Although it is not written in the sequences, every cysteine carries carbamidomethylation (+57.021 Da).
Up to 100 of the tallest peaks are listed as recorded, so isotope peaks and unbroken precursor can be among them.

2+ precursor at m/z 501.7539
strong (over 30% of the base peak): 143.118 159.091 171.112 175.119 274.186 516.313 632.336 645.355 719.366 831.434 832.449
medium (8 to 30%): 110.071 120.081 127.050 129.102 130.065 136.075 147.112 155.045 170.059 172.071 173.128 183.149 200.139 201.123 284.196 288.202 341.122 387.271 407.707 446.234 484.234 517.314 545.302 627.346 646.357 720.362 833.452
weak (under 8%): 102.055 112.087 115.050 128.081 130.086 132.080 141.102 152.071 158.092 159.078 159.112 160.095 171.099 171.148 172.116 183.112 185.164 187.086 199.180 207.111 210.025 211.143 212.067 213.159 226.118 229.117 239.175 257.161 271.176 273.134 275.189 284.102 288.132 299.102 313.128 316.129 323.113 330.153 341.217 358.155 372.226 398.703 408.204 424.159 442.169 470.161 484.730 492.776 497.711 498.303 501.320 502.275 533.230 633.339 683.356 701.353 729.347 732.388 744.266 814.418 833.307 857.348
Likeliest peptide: GNWEEVIR
Confidence: firm, 99%
Modifications: none; Monoisotopic mass: 1001.4930 Da; Cleavages seen: 6 of 7; Measured neutral mass: 1001.493 Da; Order not fixed by the main ion series: G1-N2
Assignments: 102.055: E immonium, 112.087: R-NH3 immonium, 155.045: b2-NH3, 158.092: y1-NH3, 159.091: W immonium, 160.095: W immonium 13C, 172.071: b2, 175.119: y1, 271.176: y2-NH3, 288.202: y2, 330.153: a3, 341.122: b3-NH3, 387.271: y3, 407.707: y6-NH3^2+, 470.161: b4-NH3, 498.303: y4-H2O, 516.313: y4, 517.314: y4 13C, 627.346: y5-H2O, 645.355: y5, 646.357: y5 13C, 831.434: y6

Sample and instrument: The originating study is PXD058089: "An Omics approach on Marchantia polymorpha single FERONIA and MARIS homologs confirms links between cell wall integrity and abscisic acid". The sample material stems from Marchantia polymorpha. Experimental condition: run type: fraction series; material: thallus with rhizoids; pooled conditions: Tak-1, Tak-2, Mpfer-1, Mpmri-1; extract: strong cation exchange fractionation; fraction: SCX fraction 8. The digestion used trypsin. For these measurements the instrument was Q Exactive Plus and fragmentation was done by HCD.